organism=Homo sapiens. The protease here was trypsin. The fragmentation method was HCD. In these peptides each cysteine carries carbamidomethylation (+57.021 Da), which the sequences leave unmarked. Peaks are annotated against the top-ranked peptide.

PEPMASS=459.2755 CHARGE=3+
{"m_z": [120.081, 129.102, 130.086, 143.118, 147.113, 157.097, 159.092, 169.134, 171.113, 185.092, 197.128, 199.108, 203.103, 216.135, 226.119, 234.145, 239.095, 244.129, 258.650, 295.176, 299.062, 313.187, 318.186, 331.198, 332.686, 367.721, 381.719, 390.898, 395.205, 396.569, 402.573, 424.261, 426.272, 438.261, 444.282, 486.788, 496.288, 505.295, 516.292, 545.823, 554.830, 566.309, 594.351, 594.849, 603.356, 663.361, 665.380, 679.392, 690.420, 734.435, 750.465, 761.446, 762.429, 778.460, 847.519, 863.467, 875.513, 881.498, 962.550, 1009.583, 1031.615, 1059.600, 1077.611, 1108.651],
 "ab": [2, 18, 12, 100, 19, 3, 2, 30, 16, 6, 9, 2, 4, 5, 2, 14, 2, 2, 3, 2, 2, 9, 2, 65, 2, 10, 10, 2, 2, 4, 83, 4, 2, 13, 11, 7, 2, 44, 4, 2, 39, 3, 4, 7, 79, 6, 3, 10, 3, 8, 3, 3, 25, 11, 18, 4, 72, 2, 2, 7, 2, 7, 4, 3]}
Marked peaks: {"y1": 147.113, "y2": 234.145, "y3": 331.198, "y4": 444.282, "y6": 690.420, "y8": 1009.583, "y8^2": 505.295, "y9": 1108.651, "y9^2": 554.830, "y10^2": 603.356, "y10^3": 402.573, "b2": 171.113, "y1-18": 129.102, "y1-17": 130.086, "y2-18": 216.135, "y3-18": 313.187, "y3-18^2": 157.097, "y4-18": 426.272, "y8-18^2": 496.288, "y9-18^2": 545.823, "y10-18^2": 594.351, "y10-17^2": 594.849, "a2": 143.118, "int PV-28": 169.134, "int PS": 185.092, "int PV": 197.128, "int PVYR": 516.292, "int VYRF": 566.309, "int PVYRF": 663.361, "int PVYRFV": 762.429, "imm F": 120.081}
Leading candidate: GIPVYRFVLPSK
ID confidence: 99%
Monoisotopic mass: 1374.8024 Da | Precursor mass error: +1.7 ppm | Explained intensity: 74% | Backbone bonds with an ion: 8 of 11 | Protein: Platelet glycoprotein 4 (CD36, P16671) | Species: Homo sapiens | Order not fixed by the main ion series: G1-I2, Y5-R6, F7-V8